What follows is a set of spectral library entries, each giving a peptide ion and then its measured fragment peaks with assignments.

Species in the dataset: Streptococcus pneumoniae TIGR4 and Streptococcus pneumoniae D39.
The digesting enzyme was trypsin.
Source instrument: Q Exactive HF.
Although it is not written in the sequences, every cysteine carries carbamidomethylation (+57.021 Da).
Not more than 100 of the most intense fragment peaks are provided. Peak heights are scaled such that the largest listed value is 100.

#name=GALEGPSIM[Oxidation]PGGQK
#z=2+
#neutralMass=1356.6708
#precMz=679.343
#mass rel_int Annotation
129.096 33
130.086 25 y1-NH3+
147.113 51 y1+
173.129 9
185.140 18
186.088 8
197.128 11
201.123 9
215.138 11
219.081 5
242.152 29 b3+
243.135 19
246.182 21
252.268 4
269.129 4
315.129 5
332.191 5 y3+
340.161 12 internal PGGQ
347.228 17
353.152 5
358.169 6
400.207 6
407.207 6
442.747 8
445.217 4
446.296 6
448.219 8
456.740 5 y9-H2O++
465.738 12 y9++
468.255 8
469.245 4 y5-NH3+
484.239 8
485.250 6 y10-H2O++
486.267 100 y5+
569.303 20 y6-CH4SO+
589.306 8
633.303 15 y6+
649.349 21
650.334 6
661.331 4
682.376 6
746.381 7 y7+
769.400 7
799.398 5
813.404 31
833.416 6 y8+
866.479 23
867.468 9
884.501 7
912.481 39
923.496 24 y10-CH4SO+
930.469 14 y9+
931.445 5
983.550 11
987.482 23 y10+
988.514 9
1011.549 16
1012.567 8
1068.549 8
1084.603 8
1094.571 14
1112.594 14
1113.583 6
Confidence in the match: confident, 99%